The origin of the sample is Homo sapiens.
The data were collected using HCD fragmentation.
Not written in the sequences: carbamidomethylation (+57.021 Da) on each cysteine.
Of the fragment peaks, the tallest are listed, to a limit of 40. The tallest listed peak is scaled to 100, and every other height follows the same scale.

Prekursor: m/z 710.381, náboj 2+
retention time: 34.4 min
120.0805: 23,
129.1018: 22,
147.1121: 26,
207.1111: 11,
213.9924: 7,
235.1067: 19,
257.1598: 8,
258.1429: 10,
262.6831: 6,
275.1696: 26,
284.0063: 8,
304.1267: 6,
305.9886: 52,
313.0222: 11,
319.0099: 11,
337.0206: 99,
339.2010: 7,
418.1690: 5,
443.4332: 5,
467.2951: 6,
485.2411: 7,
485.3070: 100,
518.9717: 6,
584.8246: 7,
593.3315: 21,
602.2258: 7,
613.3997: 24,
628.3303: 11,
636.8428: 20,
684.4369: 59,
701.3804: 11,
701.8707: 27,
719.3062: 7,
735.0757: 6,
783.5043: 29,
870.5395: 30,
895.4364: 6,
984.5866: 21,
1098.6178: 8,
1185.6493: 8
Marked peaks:
147.11,y1 +K
275.17,y2 +Q
485.31,y4 +PI
613.40,y5 +K
684.44,y6 +A
783.50,y7 +V
870.54,y8 +S
984.59,y9 +N
1098.62,y10 +N
1185.65,y11 +S
593.33,y11++
636.84,y12++ +S
235.11,b2 +FS
129.10,y1-H2O
257.16,y2-H2O
258.14,y2-NH3
467.30,y4-H2O
584.82,y11-NH3++
304.13,b3-H2O
418.17,b4-H2O
719.31,b7-NH3
628.33,b12-H2O++
207.11,a2
701.38,p-H2O++
701.87,p-NH3++
339.20,internal PIQ
120.08,imm(F)
Match: FSSNNSVAKPIQK - secure
PTMs: none
Matched intensity: 71%
Cleavages seen: 11 of 12
From protein: Arginine/serine-rich protein 1 (RSRP1, Q9BUV0)
Protein's organism: Homo sapiens
Precursor neutral mass: 1418.747 Da
Order taken from the database: P10-I11